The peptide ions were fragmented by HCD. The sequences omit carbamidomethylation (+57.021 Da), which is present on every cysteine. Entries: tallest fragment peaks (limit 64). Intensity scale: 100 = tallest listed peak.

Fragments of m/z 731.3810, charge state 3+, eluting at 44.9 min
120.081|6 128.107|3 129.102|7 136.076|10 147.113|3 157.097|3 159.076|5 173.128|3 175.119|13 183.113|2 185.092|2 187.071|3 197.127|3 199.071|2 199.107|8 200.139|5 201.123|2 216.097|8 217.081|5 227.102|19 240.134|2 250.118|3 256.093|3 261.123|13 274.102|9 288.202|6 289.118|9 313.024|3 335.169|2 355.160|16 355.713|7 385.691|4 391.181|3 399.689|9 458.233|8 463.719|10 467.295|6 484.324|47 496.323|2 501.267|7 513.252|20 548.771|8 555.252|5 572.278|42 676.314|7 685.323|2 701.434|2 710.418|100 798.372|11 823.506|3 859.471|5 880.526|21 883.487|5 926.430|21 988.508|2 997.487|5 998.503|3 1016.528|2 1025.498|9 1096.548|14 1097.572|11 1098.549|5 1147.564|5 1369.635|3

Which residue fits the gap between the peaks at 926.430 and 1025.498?
Delta = 99.068; match: valine (V) (residue mass 99.068).

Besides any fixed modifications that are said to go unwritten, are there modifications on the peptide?
Nope.

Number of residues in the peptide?
20 amino acid residues.

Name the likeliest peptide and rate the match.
{"RATENPEQVASEGLPEPVLR": 0.99}

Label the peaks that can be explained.
m/z 175.12: y1+
m/z 288.20: y2+
m/z 484.32: y4+
m/z 710.42: y6+
m/z 355.71: y6++
m/z 823.51: y7+
m/z 880.53: y8+
m/z 458.23: b4+
m/z 572.28: b5+
m/z 335.17: b6++
m/z 798.37: b7+
m/z 399.69: b7++
m/z 926.43: b8+
m/z 463.72: b8++
m/z 1025.50: b9+
m/z 513.25: b9++
m/z 548.77: b10++
m/z 1369.64: b13+
m/z 685.32: b13++
m/z 467.30: y4-NH3+
m/z 555.25: b5-NH3+
m/z 391.18: b7-NH3++
m/z 676.31: b13-H2O++
m/z 159.08: internal AS
m/z 187.07: internal EG
m/z 197.13: internal PV
m/z 199.07: internal SE-H2O
m/z 199.11: internal PE-CO
m/z 217.08: internal SE
m/z 227.10: internal PE
m/z 256.09: internal SEG-H2O
m/z 274.10: internal SEG
m/z 355.16: internal PEQ

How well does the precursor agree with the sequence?
Calculation gives m/z 731.3817, hence an error of -1.0 ppm.

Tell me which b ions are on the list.
b4, b5, b6, b7, b8, b9, b10 and b13.